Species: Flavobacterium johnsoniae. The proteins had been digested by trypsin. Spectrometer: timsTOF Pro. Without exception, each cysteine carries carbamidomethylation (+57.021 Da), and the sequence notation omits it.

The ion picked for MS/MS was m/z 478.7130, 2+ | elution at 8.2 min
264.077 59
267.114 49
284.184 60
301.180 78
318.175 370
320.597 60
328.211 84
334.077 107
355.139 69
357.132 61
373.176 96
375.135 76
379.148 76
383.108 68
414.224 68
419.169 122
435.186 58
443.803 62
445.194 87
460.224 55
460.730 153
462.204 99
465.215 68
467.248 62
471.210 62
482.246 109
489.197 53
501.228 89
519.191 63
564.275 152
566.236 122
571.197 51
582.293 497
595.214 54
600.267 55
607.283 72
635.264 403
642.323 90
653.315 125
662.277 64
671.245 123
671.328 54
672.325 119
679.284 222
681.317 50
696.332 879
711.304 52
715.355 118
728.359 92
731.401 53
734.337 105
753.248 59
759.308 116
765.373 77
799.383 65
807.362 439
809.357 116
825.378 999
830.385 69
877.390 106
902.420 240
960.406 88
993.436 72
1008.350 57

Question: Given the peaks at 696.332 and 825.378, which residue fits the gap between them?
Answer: The gap is 129.046, which matches glutamate (E), residue mass 129.043.

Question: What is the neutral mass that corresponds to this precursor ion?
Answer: (m/z − 1.00728) × 2 = 955.411 Da.

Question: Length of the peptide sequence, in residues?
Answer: It has 8 residues.

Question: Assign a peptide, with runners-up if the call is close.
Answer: MENTYGNK, fairly confident, 95%

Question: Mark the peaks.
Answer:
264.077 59 ?
267.114 49 ?
284.184 60 ?
301.180 78 ?
318.175 370 y3
320.597 60 ?
328.211 84 ?
334.077 107 ?
355.139 69 ?
357.132 61 ?
373.176 96 ?
375.135 76 b3
379.148 76 ?
383.108 68 ?
414.224 68 ?
419.169 122 ?
435.186 58 ?
443.803 62 ?
445.194 87 ?
460.224 55 ?
460.730 153 ?
462.204 99 ?
465.215 68 ?
467.248 62 ?
471.210 62 ?
482.246 109 ?
489.197 53 ?
501.228 89 ?
519.191 63 ?
564.275 152 y5-H2O
566.236 122 ?
571.197 51 ?
582.293 497 y5
595.214 54 ?
600.267 55 ?
607.283 72 ?
635.264 403 ?
642.323 90 ?
653.315 125 ?
662.277 64 ?
671.245 123 ?
671.328 54 ?
672.325 119 ?
679.284 222 ?
681.317 50 ?
696.332 879 y6
711.304 52 ?
715.355 118 ?
728.359 92 ?
731.401 53 ?
734.337 105 ?
753.248 59 ?
759.308 116 ?
765.373 77 ?
799.383 65 ?
807.362 439 y7-H2O
809.357 116 ?
825.378 999 y7
830.385 69 ?
877.390 106 ?
902.420 240 ?
960.406 88 ?
993.436 72 ?
1008.350 57 ?

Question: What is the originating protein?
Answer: Chromosomal replication initiator protein DnaA (dnaA, A0A1J7BZ45), residues 83 to 90.